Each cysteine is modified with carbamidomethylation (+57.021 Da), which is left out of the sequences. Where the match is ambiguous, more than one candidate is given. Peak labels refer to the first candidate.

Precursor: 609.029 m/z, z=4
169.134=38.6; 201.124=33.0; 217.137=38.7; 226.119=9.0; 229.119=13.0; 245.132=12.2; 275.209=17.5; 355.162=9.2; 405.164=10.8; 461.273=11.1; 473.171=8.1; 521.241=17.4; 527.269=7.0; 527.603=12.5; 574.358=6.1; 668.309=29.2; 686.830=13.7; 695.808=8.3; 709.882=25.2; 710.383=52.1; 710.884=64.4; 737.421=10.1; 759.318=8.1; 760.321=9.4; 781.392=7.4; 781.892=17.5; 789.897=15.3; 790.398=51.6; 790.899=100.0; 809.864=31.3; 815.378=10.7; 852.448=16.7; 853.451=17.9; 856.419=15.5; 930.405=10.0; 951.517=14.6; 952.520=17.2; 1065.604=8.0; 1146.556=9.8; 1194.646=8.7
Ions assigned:
521.24: y4
668.31: y5
815.38: y6
930.41: y7
229.12: b2
1146.56: b10
686.83: b12^2+
809.86: b14^2+
201.12: a2
473.17: internal-DPEM
Match: DLVQLTHSHDPEMDFFENMK
Posterior probability: 90%
PTMs: none
Molecular formula: C106H157N27O35S2
Explained intensity: 22%
Cleavages seen: 7 of 19
Measured neutral mass: 2432.087 Da
Likely also present: LMCPQEIVDYIADKK (3+), giving b2 245.13, y2 275.21, b3 405.16, y4 461.27, y5 574.36, y6 737.42, b6 759.32, y7 852.45, y8 951.52

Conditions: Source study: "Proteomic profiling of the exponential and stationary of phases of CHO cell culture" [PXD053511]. The material is from Cricetulus griseus. The digesting enzyme was trypsin. Tandem mass spectra were obtained on Orbitrap Eclipse by means of HCD fragmentation.